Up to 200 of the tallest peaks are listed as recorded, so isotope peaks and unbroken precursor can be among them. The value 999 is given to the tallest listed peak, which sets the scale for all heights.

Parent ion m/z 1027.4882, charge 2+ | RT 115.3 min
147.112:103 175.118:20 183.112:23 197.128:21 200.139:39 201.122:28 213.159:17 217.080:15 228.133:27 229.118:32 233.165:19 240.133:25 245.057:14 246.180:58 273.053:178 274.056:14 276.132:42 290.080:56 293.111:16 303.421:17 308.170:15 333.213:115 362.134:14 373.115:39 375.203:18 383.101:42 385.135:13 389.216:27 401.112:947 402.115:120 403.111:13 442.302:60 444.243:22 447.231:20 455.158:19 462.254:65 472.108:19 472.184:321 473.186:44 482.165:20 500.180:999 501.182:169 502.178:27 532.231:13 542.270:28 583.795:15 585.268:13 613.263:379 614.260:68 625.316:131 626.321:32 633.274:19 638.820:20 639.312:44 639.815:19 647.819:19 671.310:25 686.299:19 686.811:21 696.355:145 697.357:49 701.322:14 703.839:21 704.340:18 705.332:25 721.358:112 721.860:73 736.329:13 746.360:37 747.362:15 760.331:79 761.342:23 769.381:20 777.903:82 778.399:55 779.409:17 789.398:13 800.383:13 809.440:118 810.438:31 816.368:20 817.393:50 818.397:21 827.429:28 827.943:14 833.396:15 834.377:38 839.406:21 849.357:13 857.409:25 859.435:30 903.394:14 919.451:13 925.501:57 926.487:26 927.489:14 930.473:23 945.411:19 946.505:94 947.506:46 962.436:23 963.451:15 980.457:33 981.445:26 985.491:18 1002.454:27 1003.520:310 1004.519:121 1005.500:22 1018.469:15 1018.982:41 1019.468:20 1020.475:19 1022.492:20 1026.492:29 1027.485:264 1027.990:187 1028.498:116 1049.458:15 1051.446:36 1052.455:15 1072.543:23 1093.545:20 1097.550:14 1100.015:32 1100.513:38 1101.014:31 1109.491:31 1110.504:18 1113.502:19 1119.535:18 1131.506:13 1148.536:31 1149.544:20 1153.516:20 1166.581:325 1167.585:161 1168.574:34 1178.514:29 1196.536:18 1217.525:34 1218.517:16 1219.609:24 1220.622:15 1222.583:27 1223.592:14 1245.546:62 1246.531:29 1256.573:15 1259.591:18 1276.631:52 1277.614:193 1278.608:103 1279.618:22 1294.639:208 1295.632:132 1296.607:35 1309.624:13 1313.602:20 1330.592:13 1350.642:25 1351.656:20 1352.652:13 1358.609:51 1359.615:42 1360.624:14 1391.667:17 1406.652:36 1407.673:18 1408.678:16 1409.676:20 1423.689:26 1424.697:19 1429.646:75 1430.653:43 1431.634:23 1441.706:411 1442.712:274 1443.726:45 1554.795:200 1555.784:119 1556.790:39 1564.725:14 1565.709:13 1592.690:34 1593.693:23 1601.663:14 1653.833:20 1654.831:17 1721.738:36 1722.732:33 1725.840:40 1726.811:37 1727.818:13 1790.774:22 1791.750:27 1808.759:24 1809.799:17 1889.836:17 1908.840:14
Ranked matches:
1) C[Pyro-carbamidomethyl]EQVLFQYGHLAYESVK - likely
Ion assignments: 147.11 y1+, 200.14 int(QV-CO), 213.16 int(VL), 217.08 int(ES), 228.13 int(QV), 245.06 a2+, 246.18 y2+, 273.05 b2+, 274.06 b2+ iso1, 276.13 int(FQ), 293.11 int(YE), 308.17 int(GHL), 333.21 y3+, 373.12 a3+, 383.10 b3-H2O+, 389.22 int(LFQ), 401.11 b3+, 402.12 b3+ iso1, 444.24 y4-H2O+, 462.25 y4+, 472.18 a4+, 473.19 a4+ iso1, 482.17 b4-H2O+, 500.18 b4+, 501.18 b4+ iso1, 583.80 y10++, 585.27 a5+, 613.26 b5+, 625.32 y5+, 626.32 y5+ iso1, 638.82 y11-H2O++, 639.31 y11-NH3++, 639.82 y11-NH3++ iso1, 647.82 y11++, 696.36 y6+, 697.36 y6+ iso1, 721.36 y12++, 721.86 y12++ iso1, 760.33 b6+, 769.38 y13-NH3++, 777.90 y13++, 778.40 y13++ iso1, 809.44 y7+, 810.44 y7+ iso1, 827.43 y14++, 946.51 y8+, 947.51 y8+ iso1, 1003.52 y9+, 1004.52 y9+ iso1, 1018.47 p-H2O++, 1018.98 p-NH3++, 1027.49 p++, 1027.99 p++ iso1, 1028.50 p++ iso2, 1051.45 b8+, 1052.46 b8+ iso1, 1166.58 y10+, 1167.59 y10+ iso1, 1245.55 b10+, 1276.63 y11-H2O+, 1277.61 y11-NH3+, 1278.61 y11-NH3+ iso1, 1279.62 y11-NH3+ iso2, 1294.64 y11+, 1295.63 y11+ iso1, 1358.61 b11+, 1359.62 b11+ iso1, 1360.62 b11+ iso2, 1423.69 y12-H2O+, 1424.70 y12-H2O+ iso1, 1429.65 b12+, 1430.65 b12+ iso1, 1441.71 y12+, 1442.71 y12+ iso1, 1443.73 y12+ iso2, 1554.80 y13+, 1721.74 b14+, 1722.73 b14+ iso1, 1790.77 b15-H2O+, 1791.75 b15-NH3+, 1889.84 b16-H2O+

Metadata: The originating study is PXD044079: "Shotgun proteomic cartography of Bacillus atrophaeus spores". Sample source (organism): Bacillus atrophaeus ATCC 9372. Experimental condition: strain: ATCC 9372; material: spores; extract: SDS-PAGE single band, trypsin digest. Proteins were digested with trypsin. The instrument used was Q Exactive HF.